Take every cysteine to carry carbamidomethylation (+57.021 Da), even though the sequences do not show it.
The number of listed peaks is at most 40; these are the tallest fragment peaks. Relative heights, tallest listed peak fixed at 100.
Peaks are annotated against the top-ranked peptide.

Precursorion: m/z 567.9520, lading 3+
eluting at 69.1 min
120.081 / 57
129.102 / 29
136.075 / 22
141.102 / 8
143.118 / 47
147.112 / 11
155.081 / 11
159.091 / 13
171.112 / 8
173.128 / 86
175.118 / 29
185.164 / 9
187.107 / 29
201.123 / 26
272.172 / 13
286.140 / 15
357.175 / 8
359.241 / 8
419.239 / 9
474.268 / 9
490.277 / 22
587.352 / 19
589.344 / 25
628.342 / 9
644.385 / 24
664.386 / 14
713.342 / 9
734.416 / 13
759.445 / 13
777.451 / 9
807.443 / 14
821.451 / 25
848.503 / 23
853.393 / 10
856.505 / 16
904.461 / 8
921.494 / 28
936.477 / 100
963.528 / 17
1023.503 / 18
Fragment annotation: imm F = 120.08; imm W = 159.09; y1 = 175.12; y2 = 272.17; y3 = 419.24; y4 = 490.28; y5 = 589.34; y7 = 759.45; y8 = 856.51
Interpretation: IWCSDPSPGIVAFPR (firm)
PTMs: only the fixed ones
Theoretical neutral mass: 1700.8345 Da
Mass error: -0.2 ppm
Protein: BDNF/NT-3 growth factors receptor (NTRK2, Q16620)
Position in protein: 43-57
Species: Homo sapiens
Observed mass: 1700.834 Da
Stretches of unproven order: I1-S7, G9-I10

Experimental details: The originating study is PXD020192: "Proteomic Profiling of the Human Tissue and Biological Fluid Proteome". Species of origin: Homo sapiens. Sample details: material: frontal cortex; clinical group: normal. The proteins underwent trypsin digestion. Note that the data were acquired on Q Exactive HF with HCD fragmentation.